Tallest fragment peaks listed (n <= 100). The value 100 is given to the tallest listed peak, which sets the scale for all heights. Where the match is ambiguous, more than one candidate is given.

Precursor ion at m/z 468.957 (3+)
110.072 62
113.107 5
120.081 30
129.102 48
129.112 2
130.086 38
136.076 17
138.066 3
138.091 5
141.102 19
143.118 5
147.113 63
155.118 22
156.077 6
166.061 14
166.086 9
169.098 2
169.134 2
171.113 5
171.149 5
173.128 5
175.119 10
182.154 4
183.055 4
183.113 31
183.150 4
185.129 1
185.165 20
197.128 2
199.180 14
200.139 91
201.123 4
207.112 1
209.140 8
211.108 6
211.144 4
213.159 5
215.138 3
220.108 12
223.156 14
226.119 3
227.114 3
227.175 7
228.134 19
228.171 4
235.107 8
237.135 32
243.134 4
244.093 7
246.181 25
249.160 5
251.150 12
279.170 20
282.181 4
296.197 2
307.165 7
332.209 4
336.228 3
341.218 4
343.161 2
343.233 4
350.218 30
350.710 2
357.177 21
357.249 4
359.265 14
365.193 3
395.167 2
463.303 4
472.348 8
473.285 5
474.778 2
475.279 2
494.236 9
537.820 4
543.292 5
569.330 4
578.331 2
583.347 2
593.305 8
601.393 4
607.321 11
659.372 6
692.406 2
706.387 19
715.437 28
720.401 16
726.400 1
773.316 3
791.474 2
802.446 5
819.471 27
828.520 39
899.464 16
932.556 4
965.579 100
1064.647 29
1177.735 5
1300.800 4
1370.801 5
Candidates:
* NLIVHINELLVK (almost certain)
Chemical formula: C65H113N17O17 | Calculated monoisotopic mass: 1403.8500 Da | Matched intensity: 63% | Cleavages seen: 10 of 11
Labelled peaks: y8 965.579, a2 200.139, y1 147.113, H immonium 110.072, y1-H2O 129.102, y7 828.520, y1-NH3 130.086, int VH 237.135, int IVH 350.218, y9 1064.647, y6 715.437, y2 246.181, int INE 357.177, int IV-CO 185.165, b2 228.134, y3 359.265, int HI-CO 223.156, int LI-CO 199.180, int HI 251.150, int HINE 494.236, int VH-CO 209.140, y4 472.348, int LI 227.175, int NE 244.093, b2-NH3 211.108, int IV 213.159, y10 1177.735, y2-H2O 228.171, int LIVH 463.303, int EL 243.134, y5 601.393, b3 341.218, int HIN 365.193, int EL-CO 215.138, y8-NH3++ isotope 475.279, y8-NH3++ 474.778

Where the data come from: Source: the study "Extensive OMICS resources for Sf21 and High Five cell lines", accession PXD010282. Organisms in this study: Spodoptera frugiperda and Trichoplusia ni. Experimental condition: strain: Sf21; material: cells; extract: tryptic peptides, high pH reversed-phase prefractionated; method: MaxQuant Andromeda peak list, HCD FTMS. Peptides were produced with trypsin as the protease. Peaks come from MaxQuant's processed lists, in which most multiply charged fragments are given as 1+.